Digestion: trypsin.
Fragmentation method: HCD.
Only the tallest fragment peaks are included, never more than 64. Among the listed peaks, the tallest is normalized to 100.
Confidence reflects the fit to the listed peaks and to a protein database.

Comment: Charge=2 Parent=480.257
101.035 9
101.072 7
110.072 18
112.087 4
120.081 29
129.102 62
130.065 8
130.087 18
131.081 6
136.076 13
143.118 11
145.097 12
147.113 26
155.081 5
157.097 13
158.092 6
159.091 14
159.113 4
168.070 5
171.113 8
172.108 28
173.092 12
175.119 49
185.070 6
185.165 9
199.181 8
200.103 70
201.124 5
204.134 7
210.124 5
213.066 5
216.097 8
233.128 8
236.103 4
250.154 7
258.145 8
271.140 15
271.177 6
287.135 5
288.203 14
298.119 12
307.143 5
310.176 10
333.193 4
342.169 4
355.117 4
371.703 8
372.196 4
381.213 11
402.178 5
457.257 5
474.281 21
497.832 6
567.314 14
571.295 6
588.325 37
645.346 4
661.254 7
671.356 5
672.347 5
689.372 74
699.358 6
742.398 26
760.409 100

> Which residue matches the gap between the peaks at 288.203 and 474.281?
Between the peaks lies a gap of 186.078, matching tryptophan (W), for which the residue mass is 186.079.

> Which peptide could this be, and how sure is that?
#1 (+43.01)-GVATNWLR 0.99

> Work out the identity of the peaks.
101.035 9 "b1"
101.072 7 "?"
110.072 18 "?"
112.087 4 "immonium R-NH3"
120.081 29 "?"
129.102 62 "?"
130.065 8 "?"
130.087 18 "?"
131.081 6 "?"
136.076 13 "?"
143.118 11 "VA-CO internal"
145.097 12 "AT-CO internal"
147.113 26 "?"
155.081 5 "AT-H2O internal"
157.097 13 "?"
158.092 6 "y1-NH3"
159.091 14 "immonium W"
159.113 4 "?"
168.070 5 "?"
171.113 8 "VA internal"
172.108 28 "a2"
173.092 12 "AT internal"
175.119 49 "y1"
185.070 6 "?"
185.165 9 "?"
199.181 8 "?"
200.103 70 "b2"
201.124 5 "?"
204.134 7 "?"
210.124 5 "?"
213.066 5 "?"
216.097 8 "TN internal"
233.128 8 "?"
236.103 4 "?"
250.154 7 "?"
258.145 8 "?"
271.140 15 "b3"
271.177 6 "y2-NH3"
287.135 5 "ATN internal"
288.203 14 "y2"
298.119 12 "?"
307.143 5 "?"
310.176 10 "?"
333.193 4 "?"
342.169 4 "?"
355.117 4 "?"
371.703 8 "y6-H2O(2+)"
372.196 4 "y6-NH3(2+)"
381.213 11 "?"
402.178 5 "TNW internal"
457.257 5 "y3-NH3"
474.281 21 "y3"
497.832 6 "?"
567.314 14 "?"
571.295 6 "y4-NH3"
588.325 37 "y4"
645.346 4 "?"
661.254 7 "?"
671.356 5 "y5-H2O"
672.347 5 "y5-NH3"
689.372 74 "y5"
699.358 6 "?"
742.398 26 "y6-H2O"
760.409 100 "y6"

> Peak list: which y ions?
y1, y2, y3, y4, y5 and y6.